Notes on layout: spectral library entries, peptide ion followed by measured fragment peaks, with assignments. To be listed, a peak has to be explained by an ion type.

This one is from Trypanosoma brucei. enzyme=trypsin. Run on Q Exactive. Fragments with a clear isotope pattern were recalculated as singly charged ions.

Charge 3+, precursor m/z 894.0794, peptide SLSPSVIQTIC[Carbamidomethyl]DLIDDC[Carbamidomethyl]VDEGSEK
101.072/0.060 immonium Q
129.103/0.191 y1-H2O
130.086/0.055 y1-NH3
147.113/0.105 y1
173.128/0.328 a2
201.124/0.423 b2
276.157/0.050 y2
288.156/0.059 b3
343.197/0.057 internal IQT
389.148/0.216 internal IC[Carbamidomethyl]D
420.209/0.099 y4
454.235/0.096 b5-H2O
502.232/0.071 internal IC[Carbamidomethyl]DL
549.252/0.303 y5
553.301/0.118 b6-H2O
571.310/0.060 b6
664.280/0.290 y6
763.347/0.157 y7
923.373/0.092 y8
1038.409/0.049 y9
1055.472/0.341 y18 2+
1153.430/1.000 y10
Confidence in the match: high, 99%

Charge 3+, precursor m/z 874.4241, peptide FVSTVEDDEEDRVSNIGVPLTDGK
102.055/0.033 immonium E
120.081/0.882 immonium F
129.103/0.225 y1-H2O
130.087/0.063 y1-NH3
147.113/0.126 y1
157.097/0.048 internal GV
189.087/0.036 internal ST
204.135/0.237 y2
219.149/0.929 a2
247.145/0.378 b2
316.166/0.059 b3-H2O
319.161/0.053 y3
334.176/0.051 b3
417.211/0.126 b4-H2O
420.207/0.071 y4
427.219/0.135 internal PLTD
612.337/0.060 y6-H2O
630.346/1.000 y6
763.371/0.112 y21 3+
786.430/0.153 y8
864.940/0.050 y16 2+
979.967/0.112 y18 2+
1044.987/0.313 b19 2+
1094.023/0.098 y20 2+
1144.540/0.092 y21 2+
1188.055/0.453 y22 2+
1843.896/0.159 y17
Confidence in the match: high, 99%